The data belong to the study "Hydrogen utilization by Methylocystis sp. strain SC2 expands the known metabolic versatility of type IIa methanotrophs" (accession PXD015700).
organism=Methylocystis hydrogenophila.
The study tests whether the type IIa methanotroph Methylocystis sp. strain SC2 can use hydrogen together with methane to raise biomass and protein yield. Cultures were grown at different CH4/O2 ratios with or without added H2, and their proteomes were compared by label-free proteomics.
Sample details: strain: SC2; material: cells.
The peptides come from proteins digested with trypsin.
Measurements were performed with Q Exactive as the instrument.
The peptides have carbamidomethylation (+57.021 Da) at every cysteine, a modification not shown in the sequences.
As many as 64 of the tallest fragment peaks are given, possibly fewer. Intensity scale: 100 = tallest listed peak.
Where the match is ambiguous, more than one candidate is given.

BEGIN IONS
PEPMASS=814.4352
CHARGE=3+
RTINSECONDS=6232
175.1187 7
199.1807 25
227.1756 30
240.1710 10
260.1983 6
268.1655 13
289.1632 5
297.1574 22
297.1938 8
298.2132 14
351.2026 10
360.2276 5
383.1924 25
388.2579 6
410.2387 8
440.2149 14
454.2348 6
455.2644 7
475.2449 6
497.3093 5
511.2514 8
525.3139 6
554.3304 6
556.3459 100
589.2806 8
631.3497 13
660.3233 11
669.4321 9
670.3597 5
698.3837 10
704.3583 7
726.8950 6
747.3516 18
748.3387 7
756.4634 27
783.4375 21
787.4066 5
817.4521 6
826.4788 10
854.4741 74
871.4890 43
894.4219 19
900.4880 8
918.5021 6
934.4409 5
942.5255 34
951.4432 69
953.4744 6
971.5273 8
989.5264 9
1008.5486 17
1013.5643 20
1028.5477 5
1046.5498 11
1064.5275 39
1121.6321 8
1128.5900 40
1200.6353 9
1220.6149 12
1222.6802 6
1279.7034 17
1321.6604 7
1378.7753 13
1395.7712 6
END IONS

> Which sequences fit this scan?
ILAFGDSLTAGPGIGAEDSLPAQLK
Est. probability: 98%

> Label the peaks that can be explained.
199.1807,a2
227.1756,b2
260.1983,y2
268.1655,int PGI
297.1574,int PAQ
298.2132,b3
388.2579,y3
410.2387,int LPAQ
556.3459,y5
669.4321,y6
698.3837,y14^2
704.3583,b7
726.8950,y15^2
756.4634,y7
817.4521,b8
854.4741,y8-NH3
871.4890,y8
900.4880,b9-H2O
918.5021,b9
971.5273,b10-H2O
989.5264,b10
1028.5477,b11-H2O
1046.5498,b11
1128.5900,y11
1200.6353,b13
1395.7712,y14

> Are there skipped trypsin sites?
Missed cleavages: none.